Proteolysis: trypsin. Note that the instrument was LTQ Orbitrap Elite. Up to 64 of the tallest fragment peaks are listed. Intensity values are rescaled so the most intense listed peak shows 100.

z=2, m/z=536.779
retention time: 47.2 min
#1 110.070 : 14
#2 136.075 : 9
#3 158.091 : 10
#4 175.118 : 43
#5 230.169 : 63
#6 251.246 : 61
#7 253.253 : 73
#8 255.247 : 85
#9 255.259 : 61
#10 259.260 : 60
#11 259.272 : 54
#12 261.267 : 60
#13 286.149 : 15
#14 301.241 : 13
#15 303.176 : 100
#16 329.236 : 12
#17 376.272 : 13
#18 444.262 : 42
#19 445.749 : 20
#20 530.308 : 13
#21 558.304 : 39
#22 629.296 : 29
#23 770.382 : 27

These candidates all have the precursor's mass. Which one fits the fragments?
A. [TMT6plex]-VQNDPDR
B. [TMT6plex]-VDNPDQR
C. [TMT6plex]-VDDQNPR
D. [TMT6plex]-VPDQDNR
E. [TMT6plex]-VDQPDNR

B fits best. Series b and y, matched ions: 2 for A, 7 for B, 4 for C, 2 for D and 4 for E.

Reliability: secure
Marked peaks: 158.091 -> y(1)-NH3, 175.118 -> y(1), 230.169 -> tag ion, 286.149 -> y(2)-NH3, 301.241 -> a(1), 303.176 -> y(2), 329.236 -> b(1), 444.262 -> b(2), 530.308 -> a(3), 558.304 -> b(3), 629.296 -> y(5), 770.382 -> b(5)